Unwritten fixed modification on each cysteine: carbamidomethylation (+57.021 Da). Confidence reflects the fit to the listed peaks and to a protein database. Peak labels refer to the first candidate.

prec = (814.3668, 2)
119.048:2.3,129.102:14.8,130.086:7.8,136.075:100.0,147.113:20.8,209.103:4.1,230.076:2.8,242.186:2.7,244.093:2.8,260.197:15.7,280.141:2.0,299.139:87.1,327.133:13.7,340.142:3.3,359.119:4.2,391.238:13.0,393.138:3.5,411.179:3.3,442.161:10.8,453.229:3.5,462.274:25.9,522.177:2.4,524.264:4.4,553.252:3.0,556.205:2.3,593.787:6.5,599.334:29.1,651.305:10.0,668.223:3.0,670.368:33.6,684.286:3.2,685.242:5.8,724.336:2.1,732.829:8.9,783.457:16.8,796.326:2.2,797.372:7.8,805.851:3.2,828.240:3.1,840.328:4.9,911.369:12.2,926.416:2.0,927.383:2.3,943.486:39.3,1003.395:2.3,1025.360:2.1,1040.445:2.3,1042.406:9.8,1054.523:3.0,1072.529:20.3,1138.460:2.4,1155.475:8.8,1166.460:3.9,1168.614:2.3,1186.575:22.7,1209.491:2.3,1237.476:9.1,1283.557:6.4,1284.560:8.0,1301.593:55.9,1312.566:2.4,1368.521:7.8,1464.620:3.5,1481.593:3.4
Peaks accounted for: 147.113 (y1 +K), 260.197 (y2 +L), 391.238 (y3 +M), 462.274 (y4 +A), 599.334 (y5 +H), 670.368 (y6 +A), 783.457 (y7 +L), 943.486 (y8 +C), 1072.529 (y9 +E), 1186.575 (y10 +N), 593.787 (y10^2), 1301.593 (y11 +D), 651.305 (y11^2), 732.829 (y12^2 +Y), 327.133 (b2 +YY), 442.161 (b3 +D), 556.205 (b4 +N), 685.242 (b5 +E), 1166.460 (b9), 1237.476 (b10 +A), 1368.521 (b11 +M), 1481.593 (b12 +L), 129.102 (y1-H2O), 130.086 (y1-NH3), 242.186 (y2-H2O), 1054.523 (y9-H2O), 1284.560 (y11-NH3), 668.223 (b5-NH3), 828.240 (b6-NH3), 299.139 (a2), 1138.460 (a9), 1209.491 (a10), 805.851 (precursor-NH3^2), 209.103 (int AH), 230.076 (int DN), 244.093 (int NE), 280.141 (int AHA), 340.142 (int HAM), 359.119 (int DNE), 393.138 (int YDN), 411.179 (int AHAM), 453.229 (int HAML), 136.075 (imm. Y)
Peptide matches: {"YYDNECLAHAMLK": "near certain"}
Elemental formula: C71H106N18O22S2
Mass error: +1.2 ppm
Share of listed intensity explained: 88%
Measured neutral mass: 1626.719 Da
Order taken from the database: none

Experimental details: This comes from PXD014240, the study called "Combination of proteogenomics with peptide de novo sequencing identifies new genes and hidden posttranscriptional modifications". Sampled organism(s): Sordaria macrospora. Protein cleavage by trypsin.